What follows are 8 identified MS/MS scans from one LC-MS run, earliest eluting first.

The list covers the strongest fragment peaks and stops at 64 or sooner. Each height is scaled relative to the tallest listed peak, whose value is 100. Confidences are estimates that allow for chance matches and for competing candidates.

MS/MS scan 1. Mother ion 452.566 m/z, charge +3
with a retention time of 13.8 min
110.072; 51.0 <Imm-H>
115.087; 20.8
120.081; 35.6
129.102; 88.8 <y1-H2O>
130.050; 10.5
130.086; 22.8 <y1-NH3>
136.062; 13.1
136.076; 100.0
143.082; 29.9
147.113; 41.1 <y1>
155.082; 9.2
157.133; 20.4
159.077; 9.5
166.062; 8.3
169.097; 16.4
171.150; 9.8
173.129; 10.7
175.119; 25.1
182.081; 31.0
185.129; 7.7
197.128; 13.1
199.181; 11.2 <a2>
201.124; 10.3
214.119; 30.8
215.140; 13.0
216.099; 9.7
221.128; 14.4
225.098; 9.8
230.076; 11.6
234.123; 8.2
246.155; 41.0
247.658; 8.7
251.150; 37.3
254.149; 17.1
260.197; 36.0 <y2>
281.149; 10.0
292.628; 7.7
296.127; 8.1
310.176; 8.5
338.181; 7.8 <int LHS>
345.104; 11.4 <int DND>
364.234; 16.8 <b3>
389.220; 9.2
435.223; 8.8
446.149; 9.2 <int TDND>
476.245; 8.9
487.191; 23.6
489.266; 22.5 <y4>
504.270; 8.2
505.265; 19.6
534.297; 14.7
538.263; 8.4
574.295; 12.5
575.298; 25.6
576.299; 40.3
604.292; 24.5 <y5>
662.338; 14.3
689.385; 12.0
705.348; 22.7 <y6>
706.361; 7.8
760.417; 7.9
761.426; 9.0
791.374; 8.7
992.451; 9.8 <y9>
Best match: ILHSAETDNDLK (95%)

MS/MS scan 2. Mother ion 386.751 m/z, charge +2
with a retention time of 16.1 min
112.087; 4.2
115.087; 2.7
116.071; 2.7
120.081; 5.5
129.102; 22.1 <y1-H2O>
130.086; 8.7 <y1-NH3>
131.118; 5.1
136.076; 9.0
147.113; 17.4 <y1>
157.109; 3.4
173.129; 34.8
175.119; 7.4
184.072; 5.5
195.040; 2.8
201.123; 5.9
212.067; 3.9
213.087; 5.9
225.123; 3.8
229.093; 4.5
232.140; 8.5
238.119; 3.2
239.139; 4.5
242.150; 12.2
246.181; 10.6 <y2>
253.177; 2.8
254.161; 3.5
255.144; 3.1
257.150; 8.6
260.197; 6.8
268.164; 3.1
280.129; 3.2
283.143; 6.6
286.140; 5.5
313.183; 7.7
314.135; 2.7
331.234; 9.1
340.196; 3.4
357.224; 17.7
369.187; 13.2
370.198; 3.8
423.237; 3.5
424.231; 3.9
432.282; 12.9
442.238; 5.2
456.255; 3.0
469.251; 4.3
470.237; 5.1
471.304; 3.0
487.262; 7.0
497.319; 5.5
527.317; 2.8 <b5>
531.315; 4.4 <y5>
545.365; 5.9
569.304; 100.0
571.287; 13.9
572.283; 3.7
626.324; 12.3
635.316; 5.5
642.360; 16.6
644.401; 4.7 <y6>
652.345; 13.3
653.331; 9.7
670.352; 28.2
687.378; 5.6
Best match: KLGIDVK (90%)

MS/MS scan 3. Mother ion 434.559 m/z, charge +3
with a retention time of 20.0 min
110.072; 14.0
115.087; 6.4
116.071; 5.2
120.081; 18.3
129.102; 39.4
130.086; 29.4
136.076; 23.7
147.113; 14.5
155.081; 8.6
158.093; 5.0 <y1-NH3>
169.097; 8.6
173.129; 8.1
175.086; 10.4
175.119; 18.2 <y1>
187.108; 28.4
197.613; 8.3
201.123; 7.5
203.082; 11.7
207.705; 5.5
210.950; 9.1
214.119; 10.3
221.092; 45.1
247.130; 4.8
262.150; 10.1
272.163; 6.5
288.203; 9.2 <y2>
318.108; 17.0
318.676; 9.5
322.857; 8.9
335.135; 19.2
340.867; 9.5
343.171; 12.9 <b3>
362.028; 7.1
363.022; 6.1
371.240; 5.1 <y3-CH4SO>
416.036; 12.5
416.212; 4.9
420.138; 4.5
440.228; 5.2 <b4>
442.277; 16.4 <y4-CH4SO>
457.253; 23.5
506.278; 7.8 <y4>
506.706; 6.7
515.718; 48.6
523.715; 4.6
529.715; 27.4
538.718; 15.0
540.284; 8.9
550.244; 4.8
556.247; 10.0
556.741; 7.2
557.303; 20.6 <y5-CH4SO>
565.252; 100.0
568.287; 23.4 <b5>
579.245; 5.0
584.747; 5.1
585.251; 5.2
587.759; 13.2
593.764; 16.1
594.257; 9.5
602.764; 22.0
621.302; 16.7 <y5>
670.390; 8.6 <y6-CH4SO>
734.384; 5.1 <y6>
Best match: GREPQLDAM[+15.9949]LR (90%)

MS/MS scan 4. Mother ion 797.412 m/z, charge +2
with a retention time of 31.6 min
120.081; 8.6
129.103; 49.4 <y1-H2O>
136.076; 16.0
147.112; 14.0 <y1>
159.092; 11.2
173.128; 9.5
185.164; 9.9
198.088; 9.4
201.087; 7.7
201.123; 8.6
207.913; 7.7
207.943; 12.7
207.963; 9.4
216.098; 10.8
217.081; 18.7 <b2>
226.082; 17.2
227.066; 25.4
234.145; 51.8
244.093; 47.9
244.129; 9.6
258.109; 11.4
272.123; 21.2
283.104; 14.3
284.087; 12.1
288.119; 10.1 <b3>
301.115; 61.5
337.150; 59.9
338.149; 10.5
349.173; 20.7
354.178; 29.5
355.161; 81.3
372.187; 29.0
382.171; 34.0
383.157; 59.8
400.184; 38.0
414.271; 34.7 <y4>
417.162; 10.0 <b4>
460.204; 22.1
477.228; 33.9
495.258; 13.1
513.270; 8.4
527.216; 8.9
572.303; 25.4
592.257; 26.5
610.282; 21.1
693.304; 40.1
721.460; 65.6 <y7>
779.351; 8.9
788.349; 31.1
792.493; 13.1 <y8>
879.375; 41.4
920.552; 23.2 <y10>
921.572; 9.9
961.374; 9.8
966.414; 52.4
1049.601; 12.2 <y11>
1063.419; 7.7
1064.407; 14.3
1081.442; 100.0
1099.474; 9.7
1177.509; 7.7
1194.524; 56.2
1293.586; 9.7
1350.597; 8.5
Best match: TDAEQEGAAPPLPAVK (90%)

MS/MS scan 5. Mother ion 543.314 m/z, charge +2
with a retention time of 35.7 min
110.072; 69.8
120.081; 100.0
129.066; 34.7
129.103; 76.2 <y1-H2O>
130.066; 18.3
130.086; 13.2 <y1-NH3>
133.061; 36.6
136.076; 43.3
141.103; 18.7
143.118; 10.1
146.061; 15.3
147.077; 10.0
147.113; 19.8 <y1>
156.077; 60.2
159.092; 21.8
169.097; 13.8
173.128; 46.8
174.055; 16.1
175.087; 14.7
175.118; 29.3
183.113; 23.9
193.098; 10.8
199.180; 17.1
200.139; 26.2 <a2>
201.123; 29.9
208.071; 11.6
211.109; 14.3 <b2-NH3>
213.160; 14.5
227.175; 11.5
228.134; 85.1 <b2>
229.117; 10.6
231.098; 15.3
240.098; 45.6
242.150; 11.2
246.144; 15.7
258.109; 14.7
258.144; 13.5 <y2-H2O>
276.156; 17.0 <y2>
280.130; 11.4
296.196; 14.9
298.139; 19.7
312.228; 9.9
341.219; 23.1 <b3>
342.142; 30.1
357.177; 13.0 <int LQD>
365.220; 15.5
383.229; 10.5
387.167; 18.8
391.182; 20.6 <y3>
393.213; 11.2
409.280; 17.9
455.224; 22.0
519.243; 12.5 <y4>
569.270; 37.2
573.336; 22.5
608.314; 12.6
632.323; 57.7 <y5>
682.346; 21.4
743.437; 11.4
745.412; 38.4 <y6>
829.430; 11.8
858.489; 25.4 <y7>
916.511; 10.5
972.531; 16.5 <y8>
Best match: INLILQDEK (99%)

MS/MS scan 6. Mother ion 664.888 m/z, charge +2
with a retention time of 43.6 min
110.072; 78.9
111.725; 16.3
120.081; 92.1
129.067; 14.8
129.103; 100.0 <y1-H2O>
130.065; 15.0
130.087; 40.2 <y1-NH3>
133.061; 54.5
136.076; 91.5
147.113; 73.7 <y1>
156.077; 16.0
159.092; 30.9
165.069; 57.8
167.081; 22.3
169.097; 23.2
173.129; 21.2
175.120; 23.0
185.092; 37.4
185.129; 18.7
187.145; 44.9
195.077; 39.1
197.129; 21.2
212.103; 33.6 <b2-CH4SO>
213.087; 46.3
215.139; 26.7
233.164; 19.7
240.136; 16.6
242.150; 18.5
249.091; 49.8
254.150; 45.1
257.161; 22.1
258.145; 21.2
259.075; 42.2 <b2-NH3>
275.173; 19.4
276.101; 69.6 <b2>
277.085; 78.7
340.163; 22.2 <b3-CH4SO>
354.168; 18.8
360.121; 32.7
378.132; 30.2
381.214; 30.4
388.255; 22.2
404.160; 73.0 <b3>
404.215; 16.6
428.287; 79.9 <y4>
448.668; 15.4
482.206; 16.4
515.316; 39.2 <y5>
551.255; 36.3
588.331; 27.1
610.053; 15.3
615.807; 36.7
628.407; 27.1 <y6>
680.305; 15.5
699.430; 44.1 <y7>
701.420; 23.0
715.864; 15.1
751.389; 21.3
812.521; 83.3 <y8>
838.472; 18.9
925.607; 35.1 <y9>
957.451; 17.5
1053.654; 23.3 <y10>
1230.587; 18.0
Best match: M[+15.9949]QQILALSPALK (99%)

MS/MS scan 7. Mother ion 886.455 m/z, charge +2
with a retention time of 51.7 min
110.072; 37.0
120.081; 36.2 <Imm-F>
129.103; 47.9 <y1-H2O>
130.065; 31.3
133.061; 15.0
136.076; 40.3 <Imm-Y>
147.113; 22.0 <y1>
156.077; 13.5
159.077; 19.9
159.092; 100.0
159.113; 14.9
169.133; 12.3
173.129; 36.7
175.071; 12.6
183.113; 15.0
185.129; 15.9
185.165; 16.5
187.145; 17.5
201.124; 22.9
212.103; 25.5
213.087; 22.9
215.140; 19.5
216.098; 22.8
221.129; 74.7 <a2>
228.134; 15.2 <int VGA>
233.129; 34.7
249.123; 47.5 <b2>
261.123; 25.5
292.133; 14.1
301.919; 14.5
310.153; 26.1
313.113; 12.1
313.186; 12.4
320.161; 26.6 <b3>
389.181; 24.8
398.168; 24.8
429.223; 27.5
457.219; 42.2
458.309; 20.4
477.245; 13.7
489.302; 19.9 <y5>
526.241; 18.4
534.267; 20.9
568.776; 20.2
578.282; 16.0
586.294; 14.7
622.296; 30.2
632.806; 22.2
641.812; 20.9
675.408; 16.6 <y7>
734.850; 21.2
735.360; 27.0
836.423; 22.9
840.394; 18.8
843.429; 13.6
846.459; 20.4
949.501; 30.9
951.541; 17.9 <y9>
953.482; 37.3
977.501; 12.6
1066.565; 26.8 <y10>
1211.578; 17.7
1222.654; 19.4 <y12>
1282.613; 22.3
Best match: TFAETGVDYISVGALTK (90%)

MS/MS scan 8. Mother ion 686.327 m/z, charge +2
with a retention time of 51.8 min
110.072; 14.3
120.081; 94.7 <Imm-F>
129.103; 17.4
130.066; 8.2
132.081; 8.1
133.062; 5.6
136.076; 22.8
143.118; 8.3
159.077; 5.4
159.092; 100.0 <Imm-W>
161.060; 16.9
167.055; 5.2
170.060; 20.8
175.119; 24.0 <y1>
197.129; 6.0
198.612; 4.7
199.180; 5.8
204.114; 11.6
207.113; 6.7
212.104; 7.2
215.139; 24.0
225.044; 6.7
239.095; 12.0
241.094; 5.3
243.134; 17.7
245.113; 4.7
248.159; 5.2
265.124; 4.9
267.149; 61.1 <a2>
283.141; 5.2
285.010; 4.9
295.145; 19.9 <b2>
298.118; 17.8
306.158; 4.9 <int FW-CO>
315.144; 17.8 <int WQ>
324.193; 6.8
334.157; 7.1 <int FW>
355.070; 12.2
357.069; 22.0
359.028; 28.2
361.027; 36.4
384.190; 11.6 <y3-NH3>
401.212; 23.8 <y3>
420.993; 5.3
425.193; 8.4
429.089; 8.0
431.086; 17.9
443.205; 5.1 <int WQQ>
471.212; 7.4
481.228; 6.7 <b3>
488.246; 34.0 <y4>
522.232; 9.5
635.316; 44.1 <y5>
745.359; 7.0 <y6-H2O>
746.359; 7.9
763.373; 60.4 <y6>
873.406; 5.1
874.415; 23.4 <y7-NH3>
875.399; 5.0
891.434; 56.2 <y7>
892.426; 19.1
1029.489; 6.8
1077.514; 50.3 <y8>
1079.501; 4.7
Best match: FFWQQFSPER (99%)

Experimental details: Digestion protease: trypsin. The instrument was Q Exactive, and the fragmentation method was HCD.